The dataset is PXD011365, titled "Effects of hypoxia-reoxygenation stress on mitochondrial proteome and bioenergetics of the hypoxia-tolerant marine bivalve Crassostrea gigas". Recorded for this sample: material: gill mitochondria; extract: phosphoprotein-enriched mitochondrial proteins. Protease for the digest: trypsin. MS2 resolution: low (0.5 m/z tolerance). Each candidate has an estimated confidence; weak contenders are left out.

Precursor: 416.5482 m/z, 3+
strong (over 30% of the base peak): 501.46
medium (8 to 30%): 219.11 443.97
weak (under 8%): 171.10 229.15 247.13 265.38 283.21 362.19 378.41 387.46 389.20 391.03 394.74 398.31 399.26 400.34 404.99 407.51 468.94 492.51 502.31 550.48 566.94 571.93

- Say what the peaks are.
  y4^2+ at 265.38; y6^2+ +ED at 387.46; y7^2+ +L at 443.97; y8^2+ +D at 501.46; y9^2+ +M at 566.94; b2 +DM at 247.13; y3-H2O at 398.31; y3-NH3 at 399.26; a2 at 219.11

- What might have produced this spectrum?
  DMDLEDIRLK
Match probability: 99%

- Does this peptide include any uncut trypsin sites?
  1 missed: after R8.

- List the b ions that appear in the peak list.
  b2.

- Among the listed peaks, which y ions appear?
  y4, y6, y7, y8 and y9.